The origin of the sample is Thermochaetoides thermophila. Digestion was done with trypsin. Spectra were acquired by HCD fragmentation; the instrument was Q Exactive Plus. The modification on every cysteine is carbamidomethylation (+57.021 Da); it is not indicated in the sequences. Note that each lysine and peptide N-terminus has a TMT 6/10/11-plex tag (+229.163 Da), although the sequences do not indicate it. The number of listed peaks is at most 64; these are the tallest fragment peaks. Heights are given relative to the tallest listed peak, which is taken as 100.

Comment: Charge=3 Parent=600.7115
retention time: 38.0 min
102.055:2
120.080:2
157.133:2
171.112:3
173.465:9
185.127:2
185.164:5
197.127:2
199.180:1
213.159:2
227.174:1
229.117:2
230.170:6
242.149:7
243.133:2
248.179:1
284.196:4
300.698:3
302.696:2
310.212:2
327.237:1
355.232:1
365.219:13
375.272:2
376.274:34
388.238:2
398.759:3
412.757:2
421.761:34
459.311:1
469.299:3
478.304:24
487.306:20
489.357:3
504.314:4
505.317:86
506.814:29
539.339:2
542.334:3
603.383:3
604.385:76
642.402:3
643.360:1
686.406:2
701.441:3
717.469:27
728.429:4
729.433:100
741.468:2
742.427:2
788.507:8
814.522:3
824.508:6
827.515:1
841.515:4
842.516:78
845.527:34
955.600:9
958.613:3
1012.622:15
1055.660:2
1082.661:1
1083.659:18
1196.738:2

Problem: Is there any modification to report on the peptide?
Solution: Negative.

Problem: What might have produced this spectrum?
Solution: SAVLELLGALVEK
Est. probability: 99%

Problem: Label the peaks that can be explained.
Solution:
- 102.055: imm. E
- 157.133: int AL-CO
- 171.112: int AV
- 185.127: int AL
- 185.164: int VL-CO
- 199.180: int LL-CO
- 213.159: int VL
- 227.174: int LL
- 229.117: int VE
- 230.170: intact tag
- 242.149: int LGA
- 243.133: int LE
- 284.196: int AVL
- 302.696: y3++
- 355.232: int LLGA
- 376.274: y1+
- 388.238: b2+
- 459.311: a3+
- 469.299: b3-H2O+
- 487.306: b3+
- 505.317: y2+
- 604.385: y3+
- 701.441: a5+
- 717.469: y4+
- 729.433: b5+
- 788.507: y5+
- 814.522: a6+
- 824.508: b6-H2O+
- 827.515: y6-H2O+
- 842.516: b6+
- 845.527: y6+
- 955.600: b7+
- 958.613: y7+
- 1012.622: b8+
- 1055.660: a9+
- 1083.659: b9+
- 1196.738: b10+

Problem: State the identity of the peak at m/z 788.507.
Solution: m/z 788.507 is assigned as y5+, that is, the last 5 residues (ALVEK), charge 1+.

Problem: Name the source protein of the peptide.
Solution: Siroheme synthase (CTHT_0064790, G0SG25, Chaetomium thermophilum), residues 418 to 430.

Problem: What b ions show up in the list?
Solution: b2, b3, b5, b6, b7, b8, b9 and b10.

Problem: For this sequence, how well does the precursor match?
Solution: The error is -2.6 ppm relative to the theoretical m/z of 600.7131.